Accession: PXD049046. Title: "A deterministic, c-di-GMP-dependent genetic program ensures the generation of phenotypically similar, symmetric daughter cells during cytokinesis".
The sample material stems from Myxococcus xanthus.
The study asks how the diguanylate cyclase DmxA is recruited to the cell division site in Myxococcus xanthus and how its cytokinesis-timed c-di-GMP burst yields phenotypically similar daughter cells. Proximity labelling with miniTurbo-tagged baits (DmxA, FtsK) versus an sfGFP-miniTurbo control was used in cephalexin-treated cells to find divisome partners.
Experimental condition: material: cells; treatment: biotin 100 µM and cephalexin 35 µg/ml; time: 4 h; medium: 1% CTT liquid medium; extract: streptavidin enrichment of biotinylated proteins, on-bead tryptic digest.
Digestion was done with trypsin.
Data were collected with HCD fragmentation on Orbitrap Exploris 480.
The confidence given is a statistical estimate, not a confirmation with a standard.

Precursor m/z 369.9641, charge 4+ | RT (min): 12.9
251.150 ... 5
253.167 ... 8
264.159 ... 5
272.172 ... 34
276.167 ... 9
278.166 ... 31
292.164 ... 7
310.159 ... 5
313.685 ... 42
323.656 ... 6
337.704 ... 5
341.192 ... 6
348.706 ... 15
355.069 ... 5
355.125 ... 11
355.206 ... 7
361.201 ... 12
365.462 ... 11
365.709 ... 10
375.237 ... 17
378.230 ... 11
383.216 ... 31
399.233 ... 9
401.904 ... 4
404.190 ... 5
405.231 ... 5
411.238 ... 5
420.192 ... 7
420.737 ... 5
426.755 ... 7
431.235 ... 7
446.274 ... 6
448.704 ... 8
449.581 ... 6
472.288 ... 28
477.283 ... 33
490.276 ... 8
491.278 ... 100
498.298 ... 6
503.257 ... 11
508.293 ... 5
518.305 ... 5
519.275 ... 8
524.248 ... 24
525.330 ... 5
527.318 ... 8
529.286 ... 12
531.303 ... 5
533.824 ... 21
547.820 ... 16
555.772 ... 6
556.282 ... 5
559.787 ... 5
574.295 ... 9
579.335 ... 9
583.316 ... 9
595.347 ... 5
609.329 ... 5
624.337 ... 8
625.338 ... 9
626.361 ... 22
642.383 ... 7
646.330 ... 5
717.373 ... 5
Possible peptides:
1. LREVTRPEIHAR	very high
Mods: none
Bond coverage: 7 of 11
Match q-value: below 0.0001
Residues whose order the peaks leave open: L1-E3, T5-R6, A11-R12
What each peak is:
m/z 383.22: y3
m/z 625.34: y5
m/z 490.28: y8++
m/z 399.23: b3
m/z 498.30: b4
m/z 378.23: b6++
m/z 426.76: b7++
m/z 491.28: b8++
m/z 547.82: b9++
m/z 411.24: b10+++
m/z 431.24: y7-NH3++
m/z 531.30: y9-NH3++
m/z 253.17: b2-NH3
m/z 365.46: prec-H2O++++
m/z 365.71: prec-NH3++++
m/z 355.21: int. TRP